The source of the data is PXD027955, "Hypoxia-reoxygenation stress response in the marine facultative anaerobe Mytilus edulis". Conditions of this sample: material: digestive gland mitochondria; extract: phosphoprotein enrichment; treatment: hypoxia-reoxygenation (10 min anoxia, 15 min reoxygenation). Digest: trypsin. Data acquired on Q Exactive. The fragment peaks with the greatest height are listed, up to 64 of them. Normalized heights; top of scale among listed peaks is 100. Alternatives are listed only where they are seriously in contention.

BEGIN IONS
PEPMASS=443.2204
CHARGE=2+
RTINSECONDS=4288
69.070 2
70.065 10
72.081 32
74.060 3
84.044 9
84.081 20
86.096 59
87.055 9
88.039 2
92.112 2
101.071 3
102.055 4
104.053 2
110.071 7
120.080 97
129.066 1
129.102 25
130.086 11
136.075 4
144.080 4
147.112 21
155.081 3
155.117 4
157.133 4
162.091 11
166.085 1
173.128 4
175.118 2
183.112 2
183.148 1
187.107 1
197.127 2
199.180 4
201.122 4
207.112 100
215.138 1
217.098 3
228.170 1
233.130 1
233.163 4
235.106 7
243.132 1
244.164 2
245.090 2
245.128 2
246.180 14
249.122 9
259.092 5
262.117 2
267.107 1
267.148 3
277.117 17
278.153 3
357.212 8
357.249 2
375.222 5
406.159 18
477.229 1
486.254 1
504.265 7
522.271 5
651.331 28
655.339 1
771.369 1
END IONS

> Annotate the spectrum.
147.112 → y1
246.180 → y2
375.222 → y3
504.265 → y4
651.331 → y5
235.106 → b2
129.102 → y1-18
130.086 → y1-17
228.170 → y2-18
357.212 → y3-18
486.254 → y4-18
217.098 → b2-18
207.112 → a2
249.122 → int(FE-28)
259.092 → int(EE)
277.117 → int(FE)
406.159 → int(FEE)
72.081 → immonium V
84.044 → immonium E-18
84.081 → immonium K-17
102.055 → immonium E
120.080 → immonium F

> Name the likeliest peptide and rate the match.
{"SFFEEVK": 0.99}

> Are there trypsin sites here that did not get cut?
No.

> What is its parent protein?
BOS complex subunit NCLN (MEDL_10155, A0A8S3QNS1), residues 298 to 304.

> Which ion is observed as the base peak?
m/z 207.112 is assigned as a2, that is, the first 2 residues (SF), charge 1+, minus CO.

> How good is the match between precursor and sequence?
Since the calculated m/z is 443.2213, the error works out to -2.0 ppm.